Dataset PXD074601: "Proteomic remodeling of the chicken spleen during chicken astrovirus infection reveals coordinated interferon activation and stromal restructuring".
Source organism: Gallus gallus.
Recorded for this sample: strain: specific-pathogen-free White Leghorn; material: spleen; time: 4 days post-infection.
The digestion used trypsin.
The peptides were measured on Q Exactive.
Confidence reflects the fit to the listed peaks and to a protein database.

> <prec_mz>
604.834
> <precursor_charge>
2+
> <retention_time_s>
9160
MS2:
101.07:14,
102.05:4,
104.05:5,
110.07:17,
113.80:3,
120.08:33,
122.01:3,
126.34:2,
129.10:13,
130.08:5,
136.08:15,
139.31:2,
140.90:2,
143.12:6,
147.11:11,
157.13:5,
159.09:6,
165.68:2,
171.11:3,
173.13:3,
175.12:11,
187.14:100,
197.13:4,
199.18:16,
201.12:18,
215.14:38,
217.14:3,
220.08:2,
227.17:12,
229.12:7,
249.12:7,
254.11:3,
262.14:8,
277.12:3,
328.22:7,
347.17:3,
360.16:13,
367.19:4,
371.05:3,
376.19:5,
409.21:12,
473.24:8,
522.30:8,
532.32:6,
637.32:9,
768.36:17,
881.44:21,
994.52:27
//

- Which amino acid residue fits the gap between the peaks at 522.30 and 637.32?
  Observed 115.02, residue mass 115.03, matched to aspartate (D).

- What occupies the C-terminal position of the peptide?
  Lysine, K.

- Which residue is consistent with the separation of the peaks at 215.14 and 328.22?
  The difference is 113.08, which corresponds to leucine or isoleucine (L/I), residue mass 113.08.

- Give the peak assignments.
  y1 = 147.11, y2 = 262.14, y3 = 409.21, y4 = 522.30, y5 = 637.32, y6 = 768.36, y7 = 881.44, y8 = 994.52, b2 = 215.14, b3 = 328.22, y1-H2O = 129.10, b2-H2O = 197.13, a2 = 187.14, II-CO internal = 199.18, DL-CO internal = 201.12, II internal = 227.17, DL internal = 229.12, LMD internal = 360.16, DLF internal = 376.19, ILMD internal = 473.24, Imm-M = 104.05, Imm-F = 120.08

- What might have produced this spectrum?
  TIILMDLFDK
Est. probability: 0.99
Next best: n/a

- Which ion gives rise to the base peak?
  m/z 187.14 = a2; the first 2 residues (TI), charge 1+, minus CO.

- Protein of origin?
  Long-chain-fatty-acid--CoA ligase (ACSL5, A0A8V0ZC41), residues 208 to 217; number of other genes with the same peptide: 1.

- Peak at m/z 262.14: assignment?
  The ion y2 accounts for m/z 262.14: the last 2 residues (DK), charge 1+.

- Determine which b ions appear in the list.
  b2 and b3.